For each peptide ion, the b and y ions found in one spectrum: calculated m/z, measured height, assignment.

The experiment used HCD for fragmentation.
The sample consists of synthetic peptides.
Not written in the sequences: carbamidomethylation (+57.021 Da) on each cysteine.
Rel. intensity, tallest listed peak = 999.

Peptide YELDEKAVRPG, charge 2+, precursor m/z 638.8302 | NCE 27
173.09 (132) [y2] 293.11 (711) [b2] 314.20 (14) [y6^2] 329.19 (208) [y3]
378.72 (91) [y7^2] 406.20 (86) [b3] 428.26 (136) [y4] 436.24 (209) [y8^2]
492.78 (999) [y9^2] 499.30 (433) [y5] 521.22 (141) [b4] 552.79 (300) [b9^2]
557.30 (289) [y10^2] 601.31 (12) [b10^2] 627.39 (306) [y6] 650.27 (86) [b5]
756.44 (286) [y7] 778.36 (28) [b6] 849.40 (65) [b7] 871.46 (381) [y8]
948.47 (83) [b8] 984.55 (365) [y9] 1104.57 (76) [b9] 1113.59 (32) [y10]

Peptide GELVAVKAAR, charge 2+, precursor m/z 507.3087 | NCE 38
175.12 (132) [y1] 187.07 (409) [b2] 246.16 (31) [y2] 272.68 (44) [y5^2]
300.16 (359) [b3] 308.20 (125) [y6^2] 317.19 (125) [y3] 357.73 (110) [y7^2]
399.22 (27) [b4] 414.28 (40) [y8^2] 445.29 (291) [y4] 470.26 (12) [b5]
544.36 (320) [y5] 615.39 (999) [y6] 714.46 (419) [y7] 827.55 (149) [y8]

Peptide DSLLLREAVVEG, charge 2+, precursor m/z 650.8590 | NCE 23
203.07 (28) [b2] 205.08 (417) [y2] 304.15 (475) [y3] 316.15 (120) [b3]
403.22 (86) [y4] 414.23 (12) [b7^2] 429.23 (100) [b4] 449.75 (199) [b8^2]
474.26 (8) [y5] 493.29 (7) [y9^2] 499.29 (475) [b9^2] 542.32 (31) [b5]
548.82 (338) [b10^2] 549.83 (20) [y10^2] 603.30 (8) [y6] 613.34 (159) [b11^2]
698.42 (48) [b6] 759.40 (72) [y7] 827.46 (45) [b7] 872.48 (121) [y8]
898.50 (329) [b8] 985.57 (73) [y9] 997.57 (999) [b9] 1096.64 (832) [b10]
1098.65 (15) [y10]

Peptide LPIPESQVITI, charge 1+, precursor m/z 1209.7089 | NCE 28
211.14 (70) [b2] 233.15 (6) [y2] 324.23 (56) [b3] 346.23 (5) [y3]
421.28 (26) [b4] 550.32 (134) [b5] 573.36 (15) [y5] 637.36 (92) [b6]
660.39 (13) [y6] 765.41 (283) [b7] 864.48 (999) [b8] 886.49 (806) [y8]
977.57 (736) [b9] 999.57 (48) [y9] 1078.61 (193) [b10] 1096.62 (75) [y10]